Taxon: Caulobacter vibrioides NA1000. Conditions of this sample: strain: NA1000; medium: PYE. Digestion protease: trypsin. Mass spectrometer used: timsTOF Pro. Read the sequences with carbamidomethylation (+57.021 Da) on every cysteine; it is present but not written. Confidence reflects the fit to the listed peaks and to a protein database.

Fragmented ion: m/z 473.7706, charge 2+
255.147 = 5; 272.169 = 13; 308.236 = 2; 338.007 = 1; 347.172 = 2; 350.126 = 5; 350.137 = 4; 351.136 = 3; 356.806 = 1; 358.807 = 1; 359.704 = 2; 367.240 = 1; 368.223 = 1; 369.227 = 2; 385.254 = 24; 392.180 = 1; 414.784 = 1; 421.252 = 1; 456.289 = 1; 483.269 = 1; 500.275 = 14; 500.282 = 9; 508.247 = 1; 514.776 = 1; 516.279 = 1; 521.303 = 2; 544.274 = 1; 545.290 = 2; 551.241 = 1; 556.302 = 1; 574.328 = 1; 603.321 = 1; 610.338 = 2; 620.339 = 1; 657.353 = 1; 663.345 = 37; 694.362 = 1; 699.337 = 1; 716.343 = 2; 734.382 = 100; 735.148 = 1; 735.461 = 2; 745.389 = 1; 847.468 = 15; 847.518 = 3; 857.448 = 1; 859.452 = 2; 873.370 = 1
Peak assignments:
  272.169 y2
  385.254 y3
  500.282 y4
  663.345 y5
  734.382 y6
  847.468 y7
  255.147 y2-17
  544.274 b5-18
  657.353 b6-18
  392.180 int(YDL)
Sequence: VLAYDLPR, very high
Mods: none | Chemical formula: C44H71N11O12 | Calculated mass: 945.5284 Da | Backbone bonds with an ion: 6 of 7 | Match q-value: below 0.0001 | Order not shown by the fragments: P7-R8